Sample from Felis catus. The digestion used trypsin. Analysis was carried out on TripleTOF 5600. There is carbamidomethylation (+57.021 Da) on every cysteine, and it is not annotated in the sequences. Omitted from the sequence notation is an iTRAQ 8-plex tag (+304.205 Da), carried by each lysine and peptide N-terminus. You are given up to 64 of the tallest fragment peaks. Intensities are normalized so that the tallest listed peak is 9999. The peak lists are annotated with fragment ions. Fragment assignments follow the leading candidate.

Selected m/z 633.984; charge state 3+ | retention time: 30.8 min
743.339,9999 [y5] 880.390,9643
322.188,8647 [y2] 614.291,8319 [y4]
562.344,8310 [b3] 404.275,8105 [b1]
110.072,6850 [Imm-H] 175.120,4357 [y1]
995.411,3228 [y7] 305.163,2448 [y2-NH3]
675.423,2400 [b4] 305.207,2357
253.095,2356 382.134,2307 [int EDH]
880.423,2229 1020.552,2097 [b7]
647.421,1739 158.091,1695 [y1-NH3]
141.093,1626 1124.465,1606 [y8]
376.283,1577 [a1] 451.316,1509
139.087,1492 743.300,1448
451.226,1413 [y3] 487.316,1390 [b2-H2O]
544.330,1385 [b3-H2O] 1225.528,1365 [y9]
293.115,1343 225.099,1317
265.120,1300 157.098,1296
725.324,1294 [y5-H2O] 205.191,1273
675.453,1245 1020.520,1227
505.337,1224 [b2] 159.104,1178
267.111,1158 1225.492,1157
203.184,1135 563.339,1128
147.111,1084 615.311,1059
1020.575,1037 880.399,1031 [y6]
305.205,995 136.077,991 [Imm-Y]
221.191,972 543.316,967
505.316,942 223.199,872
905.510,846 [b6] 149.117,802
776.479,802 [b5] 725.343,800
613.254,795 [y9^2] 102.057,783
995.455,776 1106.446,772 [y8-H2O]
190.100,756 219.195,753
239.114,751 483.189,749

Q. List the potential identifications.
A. VTGLTEDHEYEFR
Reliability: 99%

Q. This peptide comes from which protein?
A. Titin (TTN, A0ABI8A553), residues 26023 to 26035.

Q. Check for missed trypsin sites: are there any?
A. The peptide contains none.

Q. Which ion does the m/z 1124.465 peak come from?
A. Identity of m/z 1124.465: y8 - the last 8 residues (EDHEYEFR), charge 1+.